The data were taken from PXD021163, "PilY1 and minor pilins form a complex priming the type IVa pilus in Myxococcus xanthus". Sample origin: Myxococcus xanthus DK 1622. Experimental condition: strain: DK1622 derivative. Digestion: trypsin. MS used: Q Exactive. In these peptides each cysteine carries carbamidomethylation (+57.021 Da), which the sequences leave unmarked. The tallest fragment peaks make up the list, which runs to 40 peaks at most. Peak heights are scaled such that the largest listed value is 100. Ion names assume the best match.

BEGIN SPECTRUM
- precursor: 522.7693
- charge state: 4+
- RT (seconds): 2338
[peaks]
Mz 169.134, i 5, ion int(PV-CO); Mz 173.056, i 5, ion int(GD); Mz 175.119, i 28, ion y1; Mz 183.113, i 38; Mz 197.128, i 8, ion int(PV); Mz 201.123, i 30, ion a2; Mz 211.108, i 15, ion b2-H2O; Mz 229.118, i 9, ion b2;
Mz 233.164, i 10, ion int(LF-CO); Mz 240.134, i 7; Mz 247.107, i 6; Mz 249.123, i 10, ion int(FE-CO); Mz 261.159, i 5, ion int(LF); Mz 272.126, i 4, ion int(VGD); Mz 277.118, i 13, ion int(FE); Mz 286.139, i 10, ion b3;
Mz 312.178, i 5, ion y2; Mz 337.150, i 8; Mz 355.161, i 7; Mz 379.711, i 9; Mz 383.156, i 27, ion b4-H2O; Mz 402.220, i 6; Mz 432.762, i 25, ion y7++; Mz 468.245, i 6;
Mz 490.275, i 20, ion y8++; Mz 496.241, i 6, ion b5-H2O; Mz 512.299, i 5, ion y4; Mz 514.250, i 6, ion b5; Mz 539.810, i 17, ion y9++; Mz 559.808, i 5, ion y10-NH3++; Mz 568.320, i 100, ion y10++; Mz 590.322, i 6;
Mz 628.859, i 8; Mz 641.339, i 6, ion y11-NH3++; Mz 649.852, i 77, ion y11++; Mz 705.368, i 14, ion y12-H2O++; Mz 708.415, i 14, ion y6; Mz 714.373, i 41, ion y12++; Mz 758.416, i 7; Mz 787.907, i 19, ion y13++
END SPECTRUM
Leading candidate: EVGDLFEYGVDRPVTVHR (confident)
Molecular formula: C93H142N26O29; Theoretical neutral mass: 2087.0436 Da; Precursor mass error: +2.1 ppm; Intensity explained: 83%; Bond coverage: 13 of 17; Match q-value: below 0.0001; From protein: DUF4139 domain-containing protein (MXAN_0657, Q1DEJ8); Species: Myxococcus xanthus